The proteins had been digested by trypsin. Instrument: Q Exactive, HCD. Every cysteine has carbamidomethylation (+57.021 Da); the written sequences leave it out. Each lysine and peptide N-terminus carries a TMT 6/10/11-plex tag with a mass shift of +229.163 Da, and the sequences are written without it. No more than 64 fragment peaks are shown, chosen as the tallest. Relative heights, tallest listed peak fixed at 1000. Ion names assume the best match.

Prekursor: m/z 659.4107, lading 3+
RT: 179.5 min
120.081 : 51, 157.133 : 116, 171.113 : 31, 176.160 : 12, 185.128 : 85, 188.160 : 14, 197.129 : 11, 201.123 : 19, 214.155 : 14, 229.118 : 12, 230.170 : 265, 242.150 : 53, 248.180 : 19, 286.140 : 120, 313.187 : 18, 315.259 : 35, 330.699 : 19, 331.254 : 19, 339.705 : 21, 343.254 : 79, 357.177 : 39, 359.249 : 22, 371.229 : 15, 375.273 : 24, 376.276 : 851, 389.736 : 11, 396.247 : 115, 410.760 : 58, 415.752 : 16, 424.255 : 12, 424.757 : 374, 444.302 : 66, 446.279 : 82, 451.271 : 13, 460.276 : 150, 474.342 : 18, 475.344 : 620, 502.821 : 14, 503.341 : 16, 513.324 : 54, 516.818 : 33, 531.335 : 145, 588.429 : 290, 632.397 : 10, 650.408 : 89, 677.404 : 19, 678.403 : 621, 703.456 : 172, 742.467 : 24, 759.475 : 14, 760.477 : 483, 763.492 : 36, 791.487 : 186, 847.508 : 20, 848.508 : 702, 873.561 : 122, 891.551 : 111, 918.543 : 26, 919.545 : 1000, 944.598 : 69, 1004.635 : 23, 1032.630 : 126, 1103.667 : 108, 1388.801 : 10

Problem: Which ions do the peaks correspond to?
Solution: 376.276 (y(1) +K), 475.344 (y(2) +V), 588.429 (y(3) +L), 703.456 (y(4) +D), 760.477 (y(5) +G), 873.561 (y(6) +I), 944.598 (y(7) +A), 343.254 (b(1) +L), 444.302 (b(2) +T), 531.335 (b(3) +S), 678.403 (b(4) +F), 791.487 (b(5) +I), 848.508 (b(6) +G), 919.545 (b(7) +A), 1032.630 (b(8) +I), 1103.667 (b(9) +A), 1388.801 (b(12) +IGD), 359.249 (y(1)-NH3), 742.467 (y(5)-H2O), 513.324 (b(3)-H2O), 315.259 (a(1)), 503.341 (a(3)), 650.408 (a(4)), 763.492 (a(5)), 891.551 (a(7)), 1004.635 (a(8)), 157.133 (internal-AI-CO), 171.113 (internal-IG), 185.128 (internal-AI), 201.123 (internal-DL-CO), 229.118 (internal-DL), 242.150 (internal-IGA), 286.140 (internal-IGD), 313.187 (internal-GAIA), 357.177 (internal-AIGD), 120.081 (immonium F), 230.170 (intact tag)

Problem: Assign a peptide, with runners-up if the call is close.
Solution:
* LTSFIGAIAIGDLVK (confident, 99%)